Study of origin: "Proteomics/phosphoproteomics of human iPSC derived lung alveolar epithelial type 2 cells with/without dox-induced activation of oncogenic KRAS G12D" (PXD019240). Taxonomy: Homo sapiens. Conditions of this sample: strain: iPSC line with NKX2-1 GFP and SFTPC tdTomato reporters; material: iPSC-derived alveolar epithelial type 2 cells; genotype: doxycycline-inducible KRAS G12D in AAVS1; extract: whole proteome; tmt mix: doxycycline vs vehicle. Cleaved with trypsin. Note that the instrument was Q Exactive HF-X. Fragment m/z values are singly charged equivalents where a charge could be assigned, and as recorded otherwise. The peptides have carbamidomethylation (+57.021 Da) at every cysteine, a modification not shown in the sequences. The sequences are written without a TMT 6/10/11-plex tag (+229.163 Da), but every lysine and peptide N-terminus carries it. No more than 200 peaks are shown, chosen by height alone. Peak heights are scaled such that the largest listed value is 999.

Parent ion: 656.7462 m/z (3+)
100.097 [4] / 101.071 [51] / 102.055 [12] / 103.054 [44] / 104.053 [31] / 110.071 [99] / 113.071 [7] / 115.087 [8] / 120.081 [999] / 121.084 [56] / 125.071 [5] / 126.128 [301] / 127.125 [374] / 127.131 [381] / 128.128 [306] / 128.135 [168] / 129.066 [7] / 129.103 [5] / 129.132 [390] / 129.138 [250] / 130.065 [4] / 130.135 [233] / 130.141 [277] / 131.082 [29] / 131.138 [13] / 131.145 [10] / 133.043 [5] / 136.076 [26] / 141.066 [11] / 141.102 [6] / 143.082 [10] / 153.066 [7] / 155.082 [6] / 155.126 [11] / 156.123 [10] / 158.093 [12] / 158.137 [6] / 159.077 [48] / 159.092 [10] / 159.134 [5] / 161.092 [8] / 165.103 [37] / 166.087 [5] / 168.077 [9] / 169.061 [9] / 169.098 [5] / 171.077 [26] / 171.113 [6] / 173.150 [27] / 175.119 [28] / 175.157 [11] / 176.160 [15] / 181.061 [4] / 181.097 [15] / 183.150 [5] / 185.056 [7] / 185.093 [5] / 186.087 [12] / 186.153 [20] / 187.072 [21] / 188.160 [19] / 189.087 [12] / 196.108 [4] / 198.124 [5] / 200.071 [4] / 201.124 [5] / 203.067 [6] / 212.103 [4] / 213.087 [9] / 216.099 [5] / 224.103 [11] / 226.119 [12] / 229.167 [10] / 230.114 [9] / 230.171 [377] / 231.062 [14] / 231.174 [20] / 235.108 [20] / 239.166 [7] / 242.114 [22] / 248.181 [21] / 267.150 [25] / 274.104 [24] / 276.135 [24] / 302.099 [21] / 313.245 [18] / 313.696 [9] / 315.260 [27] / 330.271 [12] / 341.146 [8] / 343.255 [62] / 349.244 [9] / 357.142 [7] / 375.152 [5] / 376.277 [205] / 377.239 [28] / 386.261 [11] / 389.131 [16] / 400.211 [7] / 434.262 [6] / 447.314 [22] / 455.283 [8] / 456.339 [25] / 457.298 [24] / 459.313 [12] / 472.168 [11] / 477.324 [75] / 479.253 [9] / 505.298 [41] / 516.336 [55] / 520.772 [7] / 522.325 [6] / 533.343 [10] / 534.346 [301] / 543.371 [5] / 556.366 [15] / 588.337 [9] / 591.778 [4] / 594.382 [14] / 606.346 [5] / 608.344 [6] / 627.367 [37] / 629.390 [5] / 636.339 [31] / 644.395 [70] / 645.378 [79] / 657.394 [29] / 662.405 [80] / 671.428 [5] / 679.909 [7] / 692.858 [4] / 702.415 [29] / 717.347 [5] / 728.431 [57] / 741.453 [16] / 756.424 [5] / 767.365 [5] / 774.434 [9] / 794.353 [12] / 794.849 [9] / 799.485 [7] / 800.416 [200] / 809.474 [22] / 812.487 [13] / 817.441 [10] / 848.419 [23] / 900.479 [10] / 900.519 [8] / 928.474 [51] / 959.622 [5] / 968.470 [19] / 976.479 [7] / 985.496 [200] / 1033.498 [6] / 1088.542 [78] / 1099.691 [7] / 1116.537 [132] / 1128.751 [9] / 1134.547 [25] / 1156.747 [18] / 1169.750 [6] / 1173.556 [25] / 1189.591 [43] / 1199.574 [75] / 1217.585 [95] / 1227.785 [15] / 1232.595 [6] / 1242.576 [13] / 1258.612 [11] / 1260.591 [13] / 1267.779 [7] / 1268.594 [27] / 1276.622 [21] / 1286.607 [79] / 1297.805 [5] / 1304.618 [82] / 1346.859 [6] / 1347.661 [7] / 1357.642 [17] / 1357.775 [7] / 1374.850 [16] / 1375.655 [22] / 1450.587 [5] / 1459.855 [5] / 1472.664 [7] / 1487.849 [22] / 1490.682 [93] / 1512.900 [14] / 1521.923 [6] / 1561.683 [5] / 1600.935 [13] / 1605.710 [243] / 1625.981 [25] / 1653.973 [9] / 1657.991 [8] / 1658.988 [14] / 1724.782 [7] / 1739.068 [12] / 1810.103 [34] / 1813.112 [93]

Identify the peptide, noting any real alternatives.
LISQQKAFFAK [0.99]

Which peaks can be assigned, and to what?
120.08 Imm-F
129.13 reporter
127.13 reporter
230.17 tag ion
127.13 reporter
128.13 reporter
126.13 reporter
130.14 reporter
129.14 reporter
130.14 reporter
376.28 y1
128.14 reporter
343.26 b1
121.08 Imm-F iso1
101.07 Imm-Q
315.26 a1
456.34 b2
1625.98 y10
447.31 y2
231.17 tag ion iso1
1156.75 b6
741.45 y4
1374.85 b8
1227.79 b7
594.38 y3
1512.90 y9
131.14 reporter
812.49 y5
131.15 reporter
1128.75 a6
799.49 b5
1521.92 b9
1346.86 a8
1169.75 y6
1297.81 y7
543.37 b3
671.43 b4

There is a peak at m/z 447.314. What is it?
What appears at m/z 447.314 is y2, namely the last 2 residues (AK), charge 1+.

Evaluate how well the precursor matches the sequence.
Calculated m/z: 656.7465; error: -0.4 ppm.

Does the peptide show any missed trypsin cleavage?
Missed cleavages: 1; C-terminal to K6.

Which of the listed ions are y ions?
y1, y2, y3, y4, y5, y6, y7, y9 and y10.